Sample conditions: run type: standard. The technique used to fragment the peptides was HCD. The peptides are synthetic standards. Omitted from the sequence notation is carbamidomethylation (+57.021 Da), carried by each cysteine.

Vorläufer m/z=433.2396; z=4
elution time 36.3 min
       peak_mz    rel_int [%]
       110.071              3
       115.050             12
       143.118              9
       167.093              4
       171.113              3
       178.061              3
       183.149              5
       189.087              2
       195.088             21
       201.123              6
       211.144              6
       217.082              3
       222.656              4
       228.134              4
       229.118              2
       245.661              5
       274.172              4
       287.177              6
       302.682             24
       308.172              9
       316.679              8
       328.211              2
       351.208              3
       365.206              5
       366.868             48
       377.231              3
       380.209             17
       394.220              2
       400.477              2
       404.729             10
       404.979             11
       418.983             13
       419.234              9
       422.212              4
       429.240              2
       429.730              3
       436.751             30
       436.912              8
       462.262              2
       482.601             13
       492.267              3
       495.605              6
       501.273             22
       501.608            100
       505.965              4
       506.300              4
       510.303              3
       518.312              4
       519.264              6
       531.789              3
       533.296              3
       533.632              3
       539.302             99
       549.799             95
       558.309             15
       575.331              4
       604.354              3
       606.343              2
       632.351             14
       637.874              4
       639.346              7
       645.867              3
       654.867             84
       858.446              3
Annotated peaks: 222.656 = y3++ +LRR | 287.177 = y4++ +E | 380.209 = y6++ +AD | 436.751 = y7++ +L | 501.273 = y8++ +E | 549.799 = y9++ +P | 366.868 = y9+++ | 606.343 = y10++ +L | 654.867 = y11++ +P | 436.912 = y11+++ | 482.601 = y12+++ +H | 501.608 = y13+++ +G | 539.302 = y14+++ +L | 404.729 = y14++++ | 558.309 = y15+++ +G | 418.983 = y15++++ | 115.050 = b2 +GG | 228.134 = b3 +L | 422.212 = b5 +GH | 519.264 = b6 +P | 632.351 = b7 +L | 316.679 = b7++ | 365.206 = b8++ +P | 858.446 = b9 +E | 429.730 = b9++ | 492.267 = y8-H2O++ | 645.867 = y11-H2O++ | 394.220 = a5 | 604.354 = a7 | 143.118 = int(GL-CO) | 167.093 = int(GH-CO) | 171.113 = int(GL) | 183.149 = int(PL-CO) | 195.088 = int(GH) | 211.144 = int(PL) | 308.172 = int(LGH) | 110.071 = imm. H | 404.979 = y14++++ isotope | 419.234 = y15++++ isotope
Peptide call: GGLGHPLPELADELRR
Confidence: secure, 99%
Could also be: -
Modified residues: none; Precursor error: +1.3 ppm; Intensity explained: 87%; Bond coverage: 12 of 15